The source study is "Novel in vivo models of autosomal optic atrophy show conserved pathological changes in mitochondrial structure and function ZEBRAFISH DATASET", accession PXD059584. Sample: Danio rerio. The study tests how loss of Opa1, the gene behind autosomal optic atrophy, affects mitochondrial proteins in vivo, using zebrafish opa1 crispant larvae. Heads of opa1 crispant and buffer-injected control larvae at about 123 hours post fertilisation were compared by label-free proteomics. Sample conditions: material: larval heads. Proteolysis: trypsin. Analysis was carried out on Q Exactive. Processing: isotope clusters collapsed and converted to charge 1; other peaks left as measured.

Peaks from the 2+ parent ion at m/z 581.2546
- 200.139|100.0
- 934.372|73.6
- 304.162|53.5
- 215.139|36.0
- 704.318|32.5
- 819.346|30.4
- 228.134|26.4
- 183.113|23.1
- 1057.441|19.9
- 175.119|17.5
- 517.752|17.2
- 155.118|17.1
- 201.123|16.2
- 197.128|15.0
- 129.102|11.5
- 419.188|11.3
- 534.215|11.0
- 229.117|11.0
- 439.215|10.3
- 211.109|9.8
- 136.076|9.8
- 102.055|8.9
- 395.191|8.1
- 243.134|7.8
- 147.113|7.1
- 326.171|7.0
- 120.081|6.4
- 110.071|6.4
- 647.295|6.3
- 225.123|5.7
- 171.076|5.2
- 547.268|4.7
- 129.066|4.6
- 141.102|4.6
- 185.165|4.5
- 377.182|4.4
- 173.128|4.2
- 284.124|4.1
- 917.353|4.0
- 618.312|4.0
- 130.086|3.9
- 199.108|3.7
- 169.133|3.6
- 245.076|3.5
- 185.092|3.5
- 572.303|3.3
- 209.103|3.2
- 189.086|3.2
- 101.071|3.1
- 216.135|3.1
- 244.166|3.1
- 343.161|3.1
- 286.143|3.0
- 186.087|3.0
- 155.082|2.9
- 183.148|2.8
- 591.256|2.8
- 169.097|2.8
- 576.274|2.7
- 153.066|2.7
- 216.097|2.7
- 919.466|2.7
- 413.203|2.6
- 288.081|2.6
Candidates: {"NLDDGLDDER": "50%", "NLDDGIDDER": "50%"}
Leucine and isoleucine cannot be told apart here.
Neutral mass: 1160.495 Da
Peaks accounted for, taking the likeliest candidate: y1+ +R (175.119) | y2+ +E (304.162) | y3+ +D (419.188) | y4+ +D (534.215) | y5+ +L (647.295) | y6+ +G (704.318) | y7+ +D (819.346) | y8+ +D (934.372) | b2+ +NL (228.134) | b3+ +D (343.161) | y8-NH3+ (917.353) | b2-NH3+ (211.109) | a2+ (200.139) | int LD-CO (201.123) | int LD (229.117) | int DE (245.076) | int DDG (288.081) | Imm-E (102.055)